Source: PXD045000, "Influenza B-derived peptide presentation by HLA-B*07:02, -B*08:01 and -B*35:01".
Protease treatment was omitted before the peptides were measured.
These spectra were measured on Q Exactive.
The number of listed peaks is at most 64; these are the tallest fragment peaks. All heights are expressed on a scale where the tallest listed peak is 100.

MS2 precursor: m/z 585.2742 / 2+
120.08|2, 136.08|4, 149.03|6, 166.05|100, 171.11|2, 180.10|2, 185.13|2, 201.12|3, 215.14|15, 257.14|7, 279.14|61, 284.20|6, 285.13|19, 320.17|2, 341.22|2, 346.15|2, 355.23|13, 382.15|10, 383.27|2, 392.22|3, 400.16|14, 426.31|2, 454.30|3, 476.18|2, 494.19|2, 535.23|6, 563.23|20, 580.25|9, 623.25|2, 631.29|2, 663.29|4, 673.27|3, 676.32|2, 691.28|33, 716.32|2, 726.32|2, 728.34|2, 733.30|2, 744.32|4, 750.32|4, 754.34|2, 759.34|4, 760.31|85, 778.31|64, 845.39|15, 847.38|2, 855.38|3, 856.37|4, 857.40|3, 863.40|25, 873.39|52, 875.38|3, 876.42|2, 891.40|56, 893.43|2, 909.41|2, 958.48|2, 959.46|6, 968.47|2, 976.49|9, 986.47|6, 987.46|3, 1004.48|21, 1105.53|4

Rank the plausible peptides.
HFDYQSLLM(ox)
Reliability: 0.99
Alternatives: n/a

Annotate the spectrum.
y1 (166.05), y2 (279.14), y3 (392.22), b2 (285.13), b3 (400.16), b4 (563.23), b5 (691.28), b5^2+ (346.15), b6 (778.31), b7 (891.40), b8 (1004.48), y2-CH4SO (215.14), y8-CH4SO (968.47), b3-H2O (382.15), b5-H2O (673.27), b6-H2O (760.31), b7-H2O (873.39), b8-H2O (986.47), b8-NH3 (987.46), a2 (257.14), a4 (535.23), a5 (663.29), a6 (750.32), a7 (863.40), a8 (976.49), internal-SL (201.12), internal-DYQS (494.19), imm F (120.08), imm Y (136.08)

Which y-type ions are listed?
y1, y2 and y3.

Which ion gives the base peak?
Ion: y1. m/z: 166.05. Corresponds to the last residue (M), charge 1+.